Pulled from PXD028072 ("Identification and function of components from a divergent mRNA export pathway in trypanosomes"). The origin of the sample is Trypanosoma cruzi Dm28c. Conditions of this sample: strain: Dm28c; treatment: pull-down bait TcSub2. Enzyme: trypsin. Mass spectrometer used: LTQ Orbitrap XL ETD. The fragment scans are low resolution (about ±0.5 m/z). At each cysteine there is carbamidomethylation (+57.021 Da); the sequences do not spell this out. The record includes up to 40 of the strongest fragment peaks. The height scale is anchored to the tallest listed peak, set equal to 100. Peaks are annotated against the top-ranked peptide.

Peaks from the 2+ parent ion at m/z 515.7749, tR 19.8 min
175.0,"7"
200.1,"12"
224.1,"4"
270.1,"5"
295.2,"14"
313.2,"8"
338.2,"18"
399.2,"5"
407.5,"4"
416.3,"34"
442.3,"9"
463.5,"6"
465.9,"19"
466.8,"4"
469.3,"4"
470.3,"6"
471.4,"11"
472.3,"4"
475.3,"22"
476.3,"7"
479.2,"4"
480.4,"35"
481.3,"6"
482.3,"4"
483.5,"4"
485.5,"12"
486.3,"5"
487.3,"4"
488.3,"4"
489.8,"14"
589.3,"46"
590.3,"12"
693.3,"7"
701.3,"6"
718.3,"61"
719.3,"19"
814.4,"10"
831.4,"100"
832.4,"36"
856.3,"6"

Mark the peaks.
y1 = 175.0; b2 = 200.1; b3-H2O = 295.2; b3 = 313.2; y2 = 338.2; y6 2+ = 416.3; b4 = 442.3; y7-H2O 2+ = 471.4; y3 = 475.3; y3 isotope = 476.3; y7 2+ = 480.4; y4 = 589.3; y4 isotope = 590.3; b6 = 693.3; y5-NH3 = 701.3; y5 = 718.3; y5 isotope = 719.3; y6-NH3 = 814.4; y6 = 831.4; y6 isotope = 832.4; b7 = 856.3

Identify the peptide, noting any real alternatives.
AKLENHYR (near certain, 99%)

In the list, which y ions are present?
y1, y2, y3, y4, y5, y6 and y7.

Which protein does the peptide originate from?
pyruvate, phosphate dikinase (TCDM_00696, V5BBD4), residues 338 to 345.

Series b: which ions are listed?
b2, b3, b4, b6 and b7.

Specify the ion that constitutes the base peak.
mz=831.4; ion=y6; description=the last 6 residues (LENHYR), charge 1+